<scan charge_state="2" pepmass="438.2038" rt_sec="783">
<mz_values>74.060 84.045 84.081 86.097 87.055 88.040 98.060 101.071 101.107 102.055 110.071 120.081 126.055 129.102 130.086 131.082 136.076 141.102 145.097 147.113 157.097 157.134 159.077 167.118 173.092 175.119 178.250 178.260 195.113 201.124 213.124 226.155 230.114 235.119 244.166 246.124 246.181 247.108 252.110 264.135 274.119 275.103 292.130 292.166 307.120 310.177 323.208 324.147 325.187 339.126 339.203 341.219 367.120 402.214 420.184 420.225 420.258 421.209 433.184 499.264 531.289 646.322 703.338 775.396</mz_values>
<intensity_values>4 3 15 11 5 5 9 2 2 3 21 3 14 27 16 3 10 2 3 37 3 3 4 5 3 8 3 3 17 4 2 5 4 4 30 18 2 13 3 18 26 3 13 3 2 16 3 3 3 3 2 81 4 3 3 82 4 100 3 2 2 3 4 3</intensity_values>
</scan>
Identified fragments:
147.11 y1+
129.10 y1-H2O+
110.07 immonium H
130.09 y1-NH3+
84.08 immonium K-NH3
87.06 a1+
88.04 immonium D
74.06 immonium T
120.08 immonium F
646.32 y5+
499.26 y4+
101.11 immonium K
Plausible peptides: {"NDFHTNK": "45%"}
Precursor neutral mass: 874.393 Da

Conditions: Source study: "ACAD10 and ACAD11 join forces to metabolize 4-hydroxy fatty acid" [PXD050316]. The sample originates from Homo sapiens. Experimental condition: material: cell lysate affinity pull-down; extract: anti-HA pull-down. Digestion: trypsin. The spectra come from Orbitrap Fusion Lumos, and fragmentation was by HCD.